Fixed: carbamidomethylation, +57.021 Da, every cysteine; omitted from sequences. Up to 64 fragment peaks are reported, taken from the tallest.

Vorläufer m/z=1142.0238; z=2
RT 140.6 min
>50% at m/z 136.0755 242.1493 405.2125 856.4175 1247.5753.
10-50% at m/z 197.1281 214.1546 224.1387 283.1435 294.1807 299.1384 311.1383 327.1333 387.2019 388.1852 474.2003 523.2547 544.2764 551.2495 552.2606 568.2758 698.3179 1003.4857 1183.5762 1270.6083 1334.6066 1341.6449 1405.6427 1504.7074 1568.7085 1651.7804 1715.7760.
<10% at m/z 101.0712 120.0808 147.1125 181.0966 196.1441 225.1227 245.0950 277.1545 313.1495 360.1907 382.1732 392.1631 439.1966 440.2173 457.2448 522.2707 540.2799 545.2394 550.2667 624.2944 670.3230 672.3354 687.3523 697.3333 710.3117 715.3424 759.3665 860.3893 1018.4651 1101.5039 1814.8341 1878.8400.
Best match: QLYYFYASPM[+15.9949]FPSQSYFK - near certain, 99%
Modifications: oxidation on M10
Molecular formula: C112H147N21O29S
Monoisotopic mass: 2282.0394 Da
Explained intensity: 91%
Measured neutral mass: 2282.033 Da
Ion assignments:
| m/z | ion |
|---|---|
| 147.1125 | y1+ |
| 294.1807 | y2+ |
| 457.2448 | y3+ |
| 544.2764 | y4+ |
| 672.3354 | y5+ |
| 759.3665 | y6+ |
| 856.4175 | y7+ |
| 1003.4857 | y8+ |
| 1247.5753 | y10+ |
| 624.2944 | y10++ |
| 1334.6066 | y11+ |
| 1405.6427 | y12+ |
| 1568.7085 | y13+ |
| 1715.7760 | y14+ |
| 1878.8400 | y15+ |
| 242.1493 | b2+ |
| 405.2125 | b3+ |
| 568.2758 | b4+ |
| 715.3424 | b5+ |
| 277.1545 | y2-NH3+ |
| 440.2173 | y3-NH3+ |
| 1183.5762 | y10-CH4SO+ |
| 1270.6083 | y11-CH4SO+ |
| 1341.6449 | y12-CH4SO+ |
| 1504.7074 | y13-CH4SO+ |
| 1651.7804 | y14-CH4SO+ |
| 1814.8341 | y15-CH4SO+ |
| 224.1387 | b2-H2O+ |
| 225.1227 | b2-NH3+ |
| 387.2019 | b3-H2O+ |
| 388.1852 | b3-NH3+ |
| 550.2667 | b4-H2O+ |
| 551.2495 | b4-NH3+ |
| 697.3333 | b5-H2O+ |
| 698.3179 | b5-NH3+ |
| 860.3893 | b6-H2O+ |
| 1018.4651 | b8-H2O+ |
| 101.0712 | a1+ |
| 214.1546 | a2+ |
| 540.2799 | a4+ |
| 687.3523 | a5+ |
| 245.0950 | PM[+15.9949] internal |
| 283.1435 | YF-CO internal |
| 299.1384 | YY-CO internal |
| 311.1383 | YF internal |
| 313.1495 | PSQ internal |
| 327.1333 | YY internal |
| 382.1732 | FYA internal |
| 392.1631 | PM[+15.9949]F internal |
| 474.2003 | YYF internal |
| 545.2394 | YFYA internal |
| 710.3117 | PSQSYF internal |
| 120.0808 | immonium F |
| 136.0755 | immonium Y |

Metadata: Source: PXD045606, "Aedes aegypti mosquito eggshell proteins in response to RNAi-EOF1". The sample under study is from Aedes aegypti aegypti. Experimental condition: material: eggshell from mature ovarian follicles; extract: 6 M guanidine hydrochloride extraction, gel band; time: 4 days after blood meal. Protein digestion was performed with trypsin. Acquisition instrument: Q Exactive Plus.